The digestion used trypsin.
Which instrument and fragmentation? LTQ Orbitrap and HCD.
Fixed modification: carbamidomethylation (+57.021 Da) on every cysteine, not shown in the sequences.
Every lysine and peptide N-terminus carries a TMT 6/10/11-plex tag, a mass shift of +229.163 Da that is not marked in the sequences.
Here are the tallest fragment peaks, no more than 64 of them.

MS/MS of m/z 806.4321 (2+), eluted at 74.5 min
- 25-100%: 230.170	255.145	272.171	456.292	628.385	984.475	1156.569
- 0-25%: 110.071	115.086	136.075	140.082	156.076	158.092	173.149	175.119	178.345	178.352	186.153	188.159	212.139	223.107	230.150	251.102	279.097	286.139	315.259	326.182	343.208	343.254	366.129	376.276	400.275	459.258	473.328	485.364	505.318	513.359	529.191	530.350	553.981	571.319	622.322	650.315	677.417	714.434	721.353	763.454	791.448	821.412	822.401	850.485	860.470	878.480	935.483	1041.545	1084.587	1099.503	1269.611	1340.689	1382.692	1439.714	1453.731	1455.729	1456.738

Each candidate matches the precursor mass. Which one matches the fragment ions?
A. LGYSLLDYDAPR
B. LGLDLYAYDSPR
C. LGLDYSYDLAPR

Answer: C
Series b and y, matched ions: 8 for A, 10 for B and 18 for C.

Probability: 0.99
Annotated peaks: 175.119 -> y1; 272.171 -> y2; 343.208 -> y3; 456.292 -> y4; 571.319 -> y5; 821.412 -> y7; 984.475 -> y8; 1099.503 -> y9; 1269.611 -> y11; 343.254 -> b1; 400.275 -> b2; 513.359 -> b3; 628.385 -> b4; 791.448 -> b5; 878.480 -> b6; 1041.545 -> b7; 1156.569 -> b8; 1340.689 -> b10; 158.092 -> y1-NH3; 255.145 -> y2-NH3; 326.182 -> y3-NH3; 860.470 -> b6-H2O; 315.259 -> a1; 485.364 -> a3; 763.454 -> a5; 850.485 -> a6; 223.107 -> YS-CO internal; 251.102 -> YS internal; 279.097 -> DY internal; 286.139 -> GLD internal; 366.129 -> DYS internal; 529.191 -> DYSY internal; 136.075 -> Y immonium; 230.170 -> intact tag